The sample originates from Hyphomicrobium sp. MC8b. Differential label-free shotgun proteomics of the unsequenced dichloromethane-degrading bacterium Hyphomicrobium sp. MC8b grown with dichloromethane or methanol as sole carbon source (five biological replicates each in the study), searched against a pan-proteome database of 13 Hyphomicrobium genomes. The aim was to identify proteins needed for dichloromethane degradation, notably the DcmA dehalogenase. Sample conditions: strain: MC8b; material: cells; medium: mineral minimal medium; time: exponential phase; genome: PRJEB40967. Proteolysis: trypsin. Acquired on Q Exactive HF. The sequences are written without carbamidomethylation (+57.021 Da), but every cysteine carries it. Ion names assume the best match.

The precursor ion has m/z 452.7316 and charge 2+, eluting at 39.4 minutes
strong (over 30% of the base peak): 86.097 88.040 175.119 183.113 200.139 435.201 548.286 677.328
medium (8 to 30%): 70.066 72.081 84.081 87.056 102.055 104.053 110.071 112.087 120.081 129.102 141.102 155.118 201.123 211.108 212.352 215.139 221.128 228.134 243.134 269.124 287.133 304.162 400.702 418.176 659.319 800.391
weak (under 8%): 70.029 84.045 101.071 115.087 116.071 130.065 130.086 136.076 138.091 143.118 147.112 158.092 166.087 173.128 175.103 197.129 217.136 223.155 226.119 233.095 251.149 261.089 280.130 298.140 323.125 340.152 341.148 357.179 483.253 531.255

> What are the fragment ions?
E-H2O immonium (84.045); L/I immonium (86.097); a1 (87.056); E immonium (102.055); M immonium (104.053); R-NH3 immonium (112.087); y1-NH3 (158.092); y1 (175.119); a2 (200.139); b2-NH3 (211.108); internal LE-CO (215.139); b2 (228.134); internal ME-CO (233.095); internal LE (243.134); internal ME (261.089); y2-NH3 (287.133); y2 (304.162); b3-NH3 (340.152); b3 (357.179); y3-NH3 (418.176); y3 (435.201); y4-NH3 (531.255); y4 (548.286); y5-H2O (659.319); y5 (677.328)

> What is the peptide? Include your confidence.
NLEIMER (99%)

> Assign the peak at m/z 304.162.
Identity of m/z 304.162: y2 - the last 2 residues (ER), charge 1+.

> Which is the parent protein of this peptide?
Putrescine aminotransferase (SAMN04488557_1909, A0A1I7NF51, Hyphomicrobium facile), residues 338 to 344 (not unique: other genes encoding it, 1).

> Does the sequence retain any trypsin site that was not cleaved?
No.